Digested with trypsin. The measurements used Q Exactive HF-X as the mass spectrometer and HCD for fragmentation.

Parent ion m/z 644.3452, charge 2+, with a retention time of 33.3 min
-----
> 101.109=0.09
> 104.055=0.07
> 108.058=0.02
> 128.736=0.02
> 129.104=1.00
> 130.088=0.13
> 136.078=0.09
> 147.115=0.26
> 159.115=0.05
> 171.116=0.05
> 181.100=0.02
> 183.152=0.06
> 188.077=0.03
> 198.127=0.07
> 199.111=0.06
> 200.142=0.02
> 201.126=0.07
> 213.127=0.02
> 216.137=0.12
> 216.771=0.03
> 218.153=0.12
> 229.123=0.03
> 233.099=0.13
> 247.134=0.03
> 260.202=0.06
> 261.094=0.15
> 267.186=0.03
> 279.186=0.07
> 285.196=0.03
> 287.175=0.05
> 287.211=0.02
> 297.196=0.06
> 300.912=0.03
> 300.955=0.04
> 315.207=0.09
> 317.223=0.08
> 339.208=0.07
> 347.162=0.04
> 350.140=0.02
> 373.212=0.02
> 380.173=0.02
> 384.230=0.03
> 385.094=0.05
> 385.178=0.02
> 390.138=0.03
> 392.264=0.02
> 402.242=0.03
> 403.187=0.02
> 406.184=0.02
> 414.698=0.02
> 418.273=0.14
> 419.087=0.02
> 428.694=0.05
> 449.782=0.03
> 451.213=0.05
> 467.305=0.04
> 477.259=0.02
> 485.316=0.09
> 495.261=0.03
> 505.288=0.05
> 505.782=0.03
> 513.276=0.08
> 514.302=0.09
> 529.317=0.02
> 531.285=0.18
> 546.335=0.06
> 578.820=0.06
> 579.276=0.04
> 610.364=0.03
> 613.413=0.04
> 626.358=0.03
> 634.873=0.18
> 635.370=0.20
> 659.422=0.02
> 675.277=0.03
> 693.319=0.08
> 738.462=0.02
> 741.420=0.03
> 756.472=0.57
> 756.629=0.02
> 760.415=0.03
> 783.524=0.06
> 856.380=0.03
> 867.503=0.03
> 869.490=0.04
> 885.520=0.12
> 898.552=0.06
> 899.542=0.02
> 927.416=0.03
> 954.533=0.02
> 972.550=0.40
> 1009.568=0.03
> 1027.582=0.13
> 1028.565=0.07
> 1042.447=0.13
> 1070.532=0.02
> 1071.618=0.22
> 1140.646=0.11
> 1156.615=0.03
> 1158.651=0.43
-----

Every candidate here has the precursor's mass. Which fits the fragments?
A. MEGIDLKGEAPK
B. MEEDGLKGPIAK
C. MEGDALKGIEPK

B, MEEDGLKGPIAK.

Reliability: 0.99
Peaks accounted for: imm(K) 101.11, imm(M) 104.06, y1-H2O 129.10, y1-NH3 130.09, y1 147.12, y2-H2O 200.14, y2-NH3 201.13, y2 218.15, a2 233.10, b2 261.09, int(GPIA) 339.21, b3 390.14, y8²⁺ 392.26, y9²⁺ 449.78, y5 485.32, y10-H2O²⁺ 505.29, y10-NH3²⁺ 505.78, y10²⁺ 514.30, y11²⁺ 578.82, y6 613.41, b6 675.28, y8 783.52, y9 898.55, y10 1027.58, b10 1070.53
Likely interfering peptide: KSVSEPLQTGLK (2+, m/z 643.88): b2 216.14, y2 260.20, b3 315.21, y3 317.22, b4 402.24, y4 418.27, b5 531.29, y5 546.34, y6 659.42, y7 756.47, b8 869.49, y8 885.52, y9 972.55, y10 1071.62, b11 1140.65, y11 1158.65